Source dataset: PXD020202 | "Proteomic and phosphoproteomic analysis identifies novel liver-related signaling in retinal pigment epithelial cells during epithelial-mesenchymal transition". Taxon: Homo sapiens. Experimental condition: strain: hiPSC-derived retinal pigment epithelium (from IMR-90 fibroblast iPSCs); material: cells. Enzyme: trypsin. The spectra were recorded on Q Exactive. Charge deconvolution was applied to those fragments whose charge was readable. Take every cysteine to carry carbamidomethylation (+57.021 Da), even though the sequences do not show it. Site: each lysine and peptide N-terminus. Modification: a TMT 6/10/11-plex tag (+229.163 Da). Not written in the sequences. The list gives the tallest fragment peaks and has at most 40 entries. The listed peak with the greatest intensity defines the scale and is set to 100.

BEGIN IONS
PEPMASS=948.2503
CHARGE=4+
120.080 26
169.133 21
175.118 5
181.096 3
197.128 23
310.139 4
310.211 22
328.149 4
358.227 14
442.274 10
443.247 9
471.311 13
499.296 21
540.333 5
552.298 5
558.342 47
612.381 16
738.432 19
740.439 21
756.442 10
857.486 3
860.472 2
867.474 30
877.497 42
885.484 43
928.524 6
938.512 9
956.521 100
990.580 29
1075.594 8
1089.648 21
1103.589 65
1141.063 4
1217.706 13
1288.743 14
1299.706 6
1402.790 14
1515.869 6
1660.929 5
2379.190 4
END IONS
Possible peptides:
* QLSPTEAFPVLVGDMDNSGSLNAQVIHQLGPGLR (almost certain)
Formula: C163[13C]4H270N45[15N]O52S; Calculated mass: 3788.9722 Da; Precursor error: -0.0 ppm; Cleavages seen: 20 of 33; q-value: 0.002; Precursor neutral mass: 3788.972 Da; Order not shown by the fragments: P4-T5, P9-V10, L11-S20, P31-L33
What each peak is:
  120.08 Imm-F
  169.13 internal-PV-CO
  175.12 y1+
  197.13 internal-PV
  310.14 internal-PTE-H2O
  310.21 internal-PVL
  328.15 internal-PTE
  358.23 b1+
  442.27 y4+
  471.31 b2+
  499.30 y5+
  540.33 b3-H2O+
  558.34 b3+
  612.38 y6+
  738.43 b5-H2O+
  740.44 y7+
  756.44 b5+
  857.49 a6+
  860.47 y8-NH3+
  867.47 b6-H2O+
  877.50 y8+
  885.48 b6+
  928.52 a7+
  938.51 b7-H2O+
  956.52 b7+
  990.58 y9+
  1075.59 a8+
  1089.65 y10+
  1103.59 b8+
  1217.71 y11+
  1288.74 y12+
  1299.71 b10+
  1402.79 y13+
  1515.87 y14+